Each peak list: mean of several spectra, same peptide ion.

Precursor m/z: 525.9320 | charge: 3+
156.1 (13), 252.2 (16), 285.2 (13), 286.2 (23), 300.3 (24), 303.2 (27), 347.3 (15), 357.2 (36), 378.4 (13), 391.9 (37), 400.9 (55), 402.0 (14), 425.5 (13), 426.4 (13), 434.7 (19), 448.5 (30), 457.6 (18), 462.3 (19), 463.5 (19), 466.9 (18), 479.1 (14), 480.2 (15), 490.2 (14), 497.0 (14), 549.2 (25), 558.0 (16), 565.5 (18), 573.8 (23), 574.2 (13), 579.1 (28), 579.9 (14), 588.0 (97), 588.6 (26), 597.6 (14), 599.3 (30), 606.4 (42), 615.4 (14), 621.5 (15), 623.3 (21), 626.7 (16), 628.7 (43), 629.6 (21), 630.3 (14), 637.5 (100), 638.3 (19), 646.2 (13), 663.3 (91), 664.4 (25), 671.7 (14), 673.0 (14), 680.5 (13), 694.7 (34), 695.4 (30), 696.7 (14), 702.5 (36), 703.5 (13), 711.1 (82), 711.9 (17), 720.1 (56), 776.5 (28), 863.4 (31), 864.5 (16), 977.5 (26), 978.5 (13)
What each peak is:
mz,ion
156.1,y1 +H
303.2,y2 +F
549.2,y4 +FV
663.3,y5 +N
776.5,y6 +L
863.4,y7 +S
977.5,y8 +N
558.0,y9 2+ +H
606.4,y10 2+ +P
720.1,y12 2+ +NL
252.2,b2 +HN
462.3,b4 +LP
599.3,b5 +H
300.3,b5 2+
357.2,b6 2+ +N
400.9,b7 2+ +S
588.0,b10 2+ +LNF
637.5,b11 2+ +V
711.1,b12 2+ +F
664.4,y5 isotope
864.5,y7 isotope
978.5,y8 isotope
Candidates:
1. HNLPHNSLNFVFH 99%
PTMs: none
Chemical formula: C73H102N22O18
Theoretical neutral mass: 1574.7742 Da
Explained intensity: 52%
Source protein: Fructose-bisphosphate aldolase class 2 (fbaA, P0AB71)
Location: 253-265
Organism: Escherichia coli

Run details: Sample: Escherichia coli. These are CID spectra. Fragments were measured at unit resolution, so match them within 0.5 m/z.